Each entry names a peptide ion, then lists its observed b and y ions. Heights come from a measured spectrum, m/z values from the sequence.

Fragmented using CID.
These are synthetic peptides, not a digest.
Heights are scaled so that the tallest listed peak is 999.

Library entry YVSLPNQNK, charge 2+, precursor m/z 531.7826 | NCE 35
800.4261/999 [y7]
600.3100/545 [y5]
263.1390/273 [b2]
713.3940/101 [y6]
350.1711/81 [b3]
463.2551/66 [b4]
400.7167/43 [y7^2]
802.4094/42 [b7]
300.6586/25 [y5^2]
899.4945/14 [y8]
261.1557/14 [y2]
503.2572/11 [y4]
916.4523/11 [b8]
450.2509/10 [y8^2]
560.3079/4 [b5]
389.2143/3 [y3]
674.3508/2 [b6]
357.2007/1 [y6^2]
252.1323/1 [y4^2]

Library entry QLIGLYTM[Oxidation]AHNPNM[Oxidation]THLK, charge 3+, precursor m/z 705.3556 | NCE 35
795.3636/999 [y13^2]
678.3425/817 [b12^2]
880.4164/791 [y15^2]
936.9584/753 [y16^2]
713.8319/218 [y12^2]
688.4028/216 [b6]
856.4346/144 [y7]
663.3081/88 [y11^2]
629.8161/70 [b11^2]
485.7424/62 [y8^2]
851.9056/58 [y14^2]
970.4775/58 [y8]
355.2340/48 [b3]
554.2719/37 [y9^2]
525.3395/33 [b5]
242.1499/29 [b2]
645.3389/28 [y5]
589.7904/24 [y10^2]
397.2558/23 [y3]
412.2554/21 [b4]
260.1969/20 [y2]
572.7946/19 [b10^2]
498.3035/18 [y4]
380.1945/15 [y6^2]
735.3639/15 [b13^2]
993.5004/14 [y17^2]
759.3818/12 [y6]
1144.5819/11 [b10]
789.4505/9 [b7]
1007.5230/9 [b9]
859.4055/8 [b15^2]
323.1731/8 [y5^2]
1107.5364/7 [y9]
1178.5735/6 [y10]
199.1315/3 [y3^2]
1325.6089/2 [y11]

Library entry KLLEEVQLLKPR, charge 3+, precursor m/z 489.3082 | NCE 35
669.4112/999 [y11^2]
612.8691/913 [y10^2]
613.3555/913 [b5]
400.2667/185 [y3]
513.3508/180 [y4]
556.3271/171 [y9^2]
626.4348/141 [y5]
272.1717/115 [y2]
427.2845/93 [y7^2]
712.4240/85 [b6]
840.4825/57 [b7]
754.4934/47 [y6]
953.5666/34 [b8]
377.7503/34 [y6^2]
313.7210/34 [y5^2]
242.1863/23 [b2]
257.1790/22 [y4^2]
355.2704/19 [b3]
420.7449/19 [b7^2]
477.2870/17 [b8^2]
1066.6506/16 [b9]
853.5618/15 [y7]
175.1190/15 [y1]
356.7156/15 [b6^2]
1111.6470/11 [y9]
982.6044/9 [y8]
491.8058/9 [y8^2]
646.4028/4 [b11^2]
533.8290/2 [b9^2]
307.1814/1 [b5^2]
178.1388/1 [b3^2]
1224.7311/1 [y10]

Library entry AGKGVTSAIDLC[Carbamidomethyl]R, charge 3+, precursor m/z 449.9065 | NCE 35
563.2606/999 [y4]
672.3675/601 [b8]
393.2294/571 [b9^2]
338.6760/422 [y5^2]
336.6874/254 [b8^2]
676.3447/211 [y5]
335.1496/154 [y2]
413.2507/121 [b5]
507.2849/111 [b11^2]
282.1339/88 [y4^2]
601.3304/75 [b7]
374.1945/65 [y6^2]
175.1190/55 [y1]
587.3002/54 [b12^2]
257.1608/51 [b3]
785.4516/49 [b9]
514.2984/40 [b6]
417.7105/40 [y7^2]
468.2344/27 [y8^2]
224.6205/25 [y3^2]
900.4785/20 [b10]
747.3818/12 [y6]
301.1689/12 [b7^2]
546.2793/11 [y10^2]
610.3268/7 [y11^2]
129.0659/7 [b2]
129.0840/7 [b3^2]
638.8375/4 [y12^2]
834.4138/4 [y7]
207.1290/1 [b5^2]
450.7429/1 [b10^2]
935.4615/1 [y8]
168.0784/1 [y2^2]
1034.5299/1 [y9]

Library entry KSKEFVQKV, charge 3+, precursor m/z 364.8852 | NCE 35
482.7767/999 [y8^2]
344.2292/306 [b3]
473.2718/213 [b4]
473.3082/213 [y4]
310.6738/173 [b5^2]
310.6920/173 [y5^2]
374.2398/169 [y3]
439.2607/117 [y7^2]
118.0863/106 [y1]
237.1396/78 [b4^2]
237.1577/78 [y4^2]
246.1812/64 [y2]
620.3402/57 [b5]
620.3766/57 [y5]
216.1343/55 [b2]
375.2133/50 [y6^2]
424.2372/44 [b7^2]
749.4192/35 [y6]
847.4672/30 [b7]
719.4086/18 [b6]
187.6235/8 [y3^2]

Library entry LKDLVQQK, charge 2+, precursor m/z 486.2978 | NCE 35
730.4094/999 [y6]
429.7558/283 [y7^2]
615.3824/150 [y5]
242.1863/140 [b2]
502.2984/118 [y4]
357.2133/87 [b3]
569.3657/68 [b5]
403.2299/62 [y3]
470.2973/56 [b4]
825.4828/49 [b7]
697.4243/28 [b6]
275.1714/23 [y2]
858.5043/22 [y7]
413.2451/12 [b7^2]
349.2158/12 [b6^2]
285.1865/9 [b5^2]
147.1128/8 [y1]
308.1949/2 [y5^2]